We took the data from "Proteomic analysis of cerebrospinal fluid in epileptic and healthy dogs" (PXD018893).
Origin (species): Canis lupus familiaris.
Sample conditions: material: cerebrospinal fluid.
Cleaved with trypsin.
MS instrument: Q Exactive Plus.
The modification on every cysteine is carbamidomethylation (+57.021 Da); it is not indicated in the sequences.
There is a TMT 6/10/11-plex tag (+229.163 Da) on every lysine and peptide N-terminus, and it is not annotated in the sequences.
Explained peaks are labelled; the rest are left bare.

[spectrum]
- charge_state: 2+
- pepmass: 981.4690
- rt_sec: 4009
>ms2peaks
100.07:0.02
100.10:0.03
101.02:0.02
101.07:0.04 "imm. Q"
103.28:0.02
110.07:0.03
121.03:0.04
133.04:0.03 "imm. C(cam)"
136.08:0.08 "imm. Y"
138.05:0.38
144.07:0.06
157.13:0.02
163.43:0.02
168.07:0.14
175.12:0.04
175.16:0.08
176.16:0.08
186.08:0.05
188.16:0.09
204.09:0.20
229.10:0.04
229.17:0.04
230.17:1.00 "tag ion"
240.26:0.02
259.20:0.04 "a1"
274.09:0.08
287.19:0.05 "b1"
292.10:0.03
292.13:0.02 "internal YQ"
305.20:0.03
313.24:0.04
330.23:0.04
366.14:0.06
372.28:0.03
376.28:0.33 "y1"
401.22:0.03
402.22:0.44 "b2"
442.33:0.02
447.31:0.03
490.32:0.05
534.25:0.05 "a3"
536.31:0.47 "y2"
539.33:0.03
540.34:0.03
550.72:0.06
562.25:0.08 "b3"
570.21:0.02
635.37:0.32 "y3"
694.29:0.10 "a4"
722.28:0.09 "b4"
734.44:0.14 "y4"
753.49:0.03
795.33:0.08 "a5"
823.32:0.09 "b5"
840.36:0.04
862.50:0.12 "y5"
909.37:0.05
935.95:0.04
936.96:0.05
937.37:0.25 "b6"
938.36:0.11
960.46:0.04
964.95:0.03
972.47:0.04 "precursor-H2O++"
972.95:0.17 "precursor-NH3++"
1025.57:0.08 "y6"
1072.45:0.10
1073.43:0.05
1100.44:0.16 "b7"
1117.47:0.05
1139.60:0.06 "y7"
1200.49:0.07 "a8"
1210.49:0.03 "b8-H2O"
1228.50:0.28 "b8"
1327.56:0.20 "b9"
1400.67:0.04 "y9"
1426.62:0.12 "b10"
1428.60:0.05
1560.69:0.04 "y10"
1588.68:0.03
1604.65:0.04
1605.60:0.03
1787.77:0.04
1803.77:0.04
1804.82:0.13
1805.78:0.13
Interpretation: GDCCTNYQVVCK (99%)
Modified residues: only the fixed ones
Precursor error: +1.2 ppm
Matched intensity: 62%
Backbone bonds with an ion: 11 of 11
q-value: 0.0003
Source protein: Autotaxin (ENPP2, A0A8C0YTW1)
Observed mass: 1960.923 Da